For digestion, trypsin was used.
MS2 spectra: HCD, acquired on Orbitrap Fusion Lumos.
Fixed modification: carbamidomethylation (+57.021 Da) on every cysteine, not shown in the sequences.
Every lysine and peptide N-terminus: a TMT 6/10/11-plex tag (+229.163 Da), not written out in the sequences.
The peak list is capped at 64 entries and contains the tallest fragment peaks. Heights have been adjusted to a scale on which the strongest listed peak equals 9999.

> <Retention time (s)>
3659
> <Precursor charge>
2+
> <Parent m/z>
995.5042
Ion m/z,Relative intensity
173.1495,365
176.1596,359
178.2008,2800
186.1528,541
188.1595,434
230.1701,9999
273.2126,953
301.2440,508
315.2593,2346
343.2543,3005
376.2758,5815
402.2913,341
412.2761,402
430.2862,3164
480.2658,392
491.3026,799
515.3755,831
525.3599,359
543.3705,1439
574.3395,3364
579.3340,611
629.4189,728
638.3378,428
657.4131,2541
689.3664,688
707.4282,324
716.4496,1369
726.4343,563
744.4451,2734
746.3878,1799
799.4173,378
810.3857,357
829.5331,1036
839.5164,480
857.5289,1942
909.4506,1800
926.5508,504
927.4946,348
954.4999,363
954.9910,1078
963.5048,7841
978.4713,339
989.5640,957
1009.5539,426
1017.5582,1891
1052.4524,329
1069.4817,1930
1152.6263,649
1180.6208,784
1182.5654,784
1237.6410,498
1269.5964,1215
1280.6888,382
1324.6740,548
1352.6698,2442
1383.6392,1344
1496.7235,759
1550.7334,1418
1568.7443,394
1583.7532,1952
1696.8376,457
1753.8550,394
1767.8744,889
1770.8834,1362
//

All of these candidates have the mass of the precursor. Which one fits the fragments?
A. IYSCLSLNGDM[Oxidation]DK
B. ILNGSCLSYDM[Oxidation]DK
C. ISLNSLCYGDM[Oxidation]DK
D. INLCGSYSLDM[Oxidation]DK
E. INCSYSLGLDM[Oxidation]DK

C
b and y ions with a match: 8 for A, 6 for B, 14 for C, 6 for D and 6 for E.

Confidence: 0.99
Peak annotations: 230.1701 is cleaved tag, 315.2593 is a1, 343.2543 is b1, 376.2758 is y1, 402.2913 is a2, 412.2761 is b2-H2O, 430.2862 is b2, 491.3026 is y2, 515.3755 is a3, 525.3599 is b3-H2O, 543.3705 is b3, 574.3395 is y3-CH4SO, 629.4189 is a4, 638.3378 is y3, 657.4131 is b4, 689.3664 is y4-CH4SO, 716.4496 is a5, 726.4343 is b5-H2O, 744.4451 is b5, 746.3878 is y5-CH4SO, 810.3857 is y5, 829.5331 is a6, 839.5164 is b6-H2O, 857.5289 is b6, 909.4506 is y6-CH4SO, 963.5048 is prec-CH4SO^2, 989.5640 is a7, 1017.5582 is b7, 1069.4817 is y7-CH4SO, 1152.6263 is a8, 1180.6208 is b8, 1182.5654 is y8-CH4SO, 1237.6410 is b9, 1269.5964 is y9-CH4SO, 1324.6740 is a10, 1352.6698 is b10, 1383.6392 is y10-CH4SO, 1496.7235 is y11-CH4SO, 1550.7334 is b12-CH4SO, 1583.7532 is y12-CH4SO